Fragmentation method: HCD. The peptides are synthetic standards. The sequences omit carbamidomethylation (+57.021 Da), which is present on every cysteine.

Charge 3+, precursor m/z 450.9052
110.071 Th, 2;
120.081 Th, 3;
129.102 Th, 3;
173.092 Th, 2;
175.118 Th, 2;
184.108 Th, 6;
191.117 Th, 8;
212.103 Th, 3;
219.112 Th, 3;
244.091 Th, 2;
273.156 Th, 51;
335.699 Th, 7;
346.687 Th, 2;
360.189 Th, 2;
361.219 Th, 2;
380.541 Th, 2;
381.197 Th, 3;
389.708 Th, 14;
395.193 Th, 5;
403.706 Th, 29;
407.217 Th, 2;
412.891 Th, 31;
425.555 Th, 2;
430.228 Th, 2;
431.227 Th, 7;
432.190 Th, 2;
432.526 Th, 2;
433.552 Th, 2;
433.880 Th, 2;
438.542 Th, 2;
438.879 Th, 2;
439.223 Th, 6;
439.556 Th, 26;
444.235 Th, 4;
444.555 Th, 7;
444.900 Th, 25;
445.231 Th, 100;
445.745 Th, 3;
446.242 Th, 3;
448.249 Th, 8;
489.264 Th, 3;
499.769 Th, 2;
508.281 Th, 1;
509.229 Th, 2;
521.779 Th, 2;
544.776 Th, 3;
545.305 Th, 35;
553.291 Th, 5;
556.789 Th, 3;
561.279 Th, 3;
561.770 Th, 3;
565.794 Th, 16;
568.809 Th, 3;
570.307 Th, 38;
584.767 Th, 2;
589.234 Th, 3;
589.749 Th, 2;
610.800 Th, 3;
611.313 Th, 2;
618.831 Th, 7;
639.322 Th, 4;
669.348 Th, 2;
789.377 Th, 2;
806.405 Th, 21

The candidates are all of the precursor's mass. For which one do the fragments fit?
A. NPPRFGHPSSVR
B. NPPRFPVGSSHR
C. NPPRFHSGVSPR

The answer is A, NPPRFGHPSSVR.

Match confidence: 99%
Matched peaks: 175.118 -> y1; 361.219 -> y3; 448.249 -> y4; 545.305 -> y5; 273.156 -> y5++; 521.779 -> y9++; 570.307 -> y10++; 380.541 -> y10+++; 618.831 -> y11++; 412.891 -> y11+++; 212.103 -> b2; 669.348 -> b6; 806.405 -> b7; 403.706 -> b7++; 431.227 -> y4-NH3; 789.377 -> b7-NH3; 395.193 -> b7-NH3++; 184.108 -> a2; 444.900 -> precursor-H2O+++; 445.231 -> precursor-NH3+++; 110.071 -> immonium H; 120.081 -> immonium F